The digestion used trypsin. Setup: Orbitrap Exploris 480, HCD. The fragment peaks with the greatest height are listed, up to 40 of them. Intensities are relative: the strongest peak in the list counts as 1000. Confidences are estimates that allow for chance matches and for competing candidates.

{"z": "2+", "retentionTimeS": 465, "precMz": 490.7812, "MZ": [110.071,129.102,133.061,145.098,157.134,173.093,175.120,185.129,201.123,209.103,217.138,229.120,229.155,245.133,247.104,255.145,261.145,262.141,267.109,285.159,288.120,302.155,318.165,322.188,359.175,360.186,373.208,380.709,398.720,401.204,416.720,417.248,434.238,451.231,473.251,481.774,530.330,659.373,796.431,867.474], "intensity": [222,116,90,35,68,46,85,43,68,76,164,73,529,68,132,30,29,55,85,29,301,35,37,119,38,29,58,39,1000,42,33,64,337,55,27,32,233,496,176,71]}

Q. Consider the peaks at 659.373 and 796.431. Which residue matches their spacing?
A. Gap 137.058: histidine (H), residue mass 137.059.

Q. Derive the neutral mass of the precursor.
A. 979.548 Da = 2 × (m/z − 1.00728).

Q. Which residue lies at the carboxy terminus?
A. Arginine (R)

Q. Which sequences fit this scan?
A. IAHEIIER
Probability: 99%

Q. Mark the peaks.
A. y6²⁺ = 398.72, y5 = 659.37, y7²⁺ = 434.24, y4 = 530.33, Imm-H = 110.07, y6 = 796.43, b3 = 322.19, y1 = 175.12, int(HE) = 267.11, int(AH) = 209.10, y7 = 867.47, a2 = 157.13, y3 = 417.25, b4 = 451.23, b2 = 185.13, p-H2O²⁺ = 481.77

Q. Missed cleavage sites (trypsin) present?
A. No site was missed.